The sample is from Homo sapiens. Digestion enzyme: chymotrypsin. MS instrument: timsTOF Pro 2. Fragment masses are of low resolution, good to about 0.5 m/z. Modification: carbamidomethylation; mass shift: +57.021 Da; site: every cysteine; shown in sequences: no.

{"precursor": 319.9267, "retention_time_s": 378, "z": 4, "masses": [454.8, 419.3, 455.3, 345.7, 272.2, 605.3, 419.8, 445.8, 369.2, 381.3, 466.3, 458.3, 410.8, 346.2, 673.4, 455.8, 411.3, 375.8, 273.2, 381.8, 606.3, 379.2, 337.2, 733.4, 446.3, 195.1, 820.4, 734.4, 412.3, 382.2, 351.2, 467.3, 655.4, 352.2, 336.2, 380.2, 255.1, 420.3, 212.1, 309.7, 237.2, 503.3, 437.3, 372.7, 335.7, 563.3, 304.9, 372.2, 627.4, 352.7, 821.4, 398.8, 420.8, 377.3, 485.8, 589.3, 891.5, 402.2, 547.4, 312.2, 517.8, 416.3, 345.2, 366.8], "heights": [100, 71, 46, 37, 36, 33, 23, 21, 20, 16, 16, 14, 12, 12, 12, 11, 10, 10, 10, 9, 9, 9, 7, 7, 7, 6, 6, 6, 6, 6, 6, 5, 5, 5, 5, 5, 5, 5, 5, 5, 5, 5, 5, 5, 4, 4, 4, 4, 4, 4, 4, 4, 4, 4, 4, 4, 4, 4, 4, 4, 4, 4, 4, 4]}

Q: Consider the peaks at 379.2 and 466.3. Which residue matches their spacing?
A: The residue matching the gap of 87.1 is serine (S), residue mass 87.0.

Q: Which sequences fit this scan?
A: RDPASKRSRGF
Assignment confidence: 99%

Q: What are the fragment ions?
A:
272.2 b2
351.2 b3-H2O
369.2 b3
375.8 y6^2
379.2 y3
419.3 y7^2
445.8 y8-H2O^2
454.8 y8^2
466.3 y4
467.3 y4+i
503.3 y9^2
655.4 b6

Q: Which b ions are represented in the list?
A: b2, b3 and b6.

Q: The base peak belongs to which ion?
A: m/z 454.8 is labelled y8^2, which refers to the last 8 residues (ASKRSRGF), charge 2+.

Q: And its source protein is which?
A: Heterogeneous nuclear ribonucleoproteins A2/B1 (HNRNPA2B1, P22626), residues 54 to 64.

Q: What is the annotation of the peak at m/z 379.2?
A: m/z 379.2 is assigned as y3, that is, the last 3 residues (RGF), charge 1+.